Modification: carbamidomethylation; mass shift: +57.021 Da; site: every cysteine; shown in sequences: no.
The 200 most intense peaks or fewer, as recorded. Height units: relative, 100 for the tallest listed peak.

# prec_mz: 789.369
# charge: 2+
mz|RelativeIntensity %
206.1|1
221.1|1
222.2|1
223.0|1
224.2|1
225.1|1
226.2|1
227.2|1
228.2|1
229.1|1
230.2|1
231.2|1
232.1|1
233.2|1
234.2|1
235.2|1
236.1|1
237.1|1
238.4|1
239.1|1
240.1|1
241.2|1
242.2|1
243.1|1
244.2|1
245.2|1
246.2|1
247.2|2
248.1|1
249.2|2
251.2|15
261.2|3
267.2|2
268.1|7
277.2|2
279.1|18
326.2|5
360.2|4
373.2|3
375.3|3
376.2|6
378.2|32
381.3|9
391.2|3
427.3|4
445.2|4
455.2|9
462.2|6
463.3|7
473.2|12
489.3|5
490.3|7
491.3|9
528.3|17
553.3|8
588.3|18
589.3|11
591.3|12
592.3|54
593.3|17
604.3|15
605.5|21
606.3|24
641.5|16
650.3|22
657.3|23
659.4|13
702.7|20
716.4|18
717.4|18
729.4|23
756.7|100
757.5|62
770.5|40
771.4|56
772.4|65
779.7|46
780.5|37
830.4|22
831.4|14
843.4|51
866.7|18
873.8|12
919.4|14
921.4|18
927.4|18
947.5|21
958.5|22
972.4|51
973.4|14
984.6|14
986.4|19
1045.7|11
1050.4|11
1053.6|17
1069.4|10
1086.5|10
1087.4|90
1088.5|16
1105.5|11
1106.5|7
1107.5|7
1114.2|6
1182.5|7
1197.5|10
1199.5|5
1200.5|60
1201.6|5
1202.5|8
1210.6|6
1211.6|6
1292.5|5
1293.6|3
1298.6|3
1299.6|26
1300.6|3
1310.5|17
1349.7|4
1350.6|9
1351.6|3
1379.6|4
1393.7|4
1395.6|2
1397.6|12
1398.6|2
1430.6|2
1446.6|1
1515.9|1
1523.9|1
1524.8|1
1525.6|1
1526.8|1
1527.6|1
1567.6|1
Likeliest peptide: MFVLDEADEM[Oxidation]LSR[Label:13C(6)], 99%
Modifications: oxidation on M10 and a heavy SILAC label on R13
Monoisotopic mass: 1576.7209 Da
Share of listed intensity explained: 42%
Backbone bonds with an ion: 11 of 12
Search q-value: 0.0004
Measured neutral mass: 1576.723 Da
Stretches of unproven order: M1-F2
Matched peaks: a2 or y2-NH3 (251.2), b2-H2O (261.2), y2 (268.1), b2 (279.1), b3-H2O (360.2), b3 (378.2), y3 (381.3), a4 (463.3), b4-H2O (473.2), b4 (491.3), y4 (528.3), b5-H2O (588.3), b5 (606.3), y11++ (650.3), y5 (657.3), y6 (772.4), y7 (843.4), b8 (921.4), y8 (972.4), y8 M+1 (973.4), b9 (1050.4), y9-H2O (1069.4), y9 (1087.4), y9 M+1 (1088.5), y10-H2O (1182.5), b10 (1197.5), y10 (1200.5), y10 M+1 (1201.6), b11-H2O (1292.5), b11-H2O M+1 (1293.6), y11 (1299.6), y11 M+1 (1300.6), b11 (1310.5), b12-H2O (1379.6), b12 (1397.6), b12 M+1 (1398.6)

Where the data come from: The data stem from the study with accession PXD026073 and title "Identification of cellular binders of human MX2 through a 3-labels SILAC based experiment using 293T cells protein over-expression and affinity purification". This one is from Homo sapiens. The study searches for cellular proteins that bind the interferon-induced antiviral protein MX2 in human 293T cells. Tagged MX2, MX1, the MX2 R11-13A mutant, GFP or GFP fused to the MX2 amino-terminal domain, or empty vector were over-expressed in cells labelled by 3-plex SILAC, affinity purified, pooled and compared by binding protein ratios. The enzyme used for digestion was trypsin. The spectra were recorded on LTQ Orbitrap Velos. The fragment scans are low resolution (about ±0.5 m/z).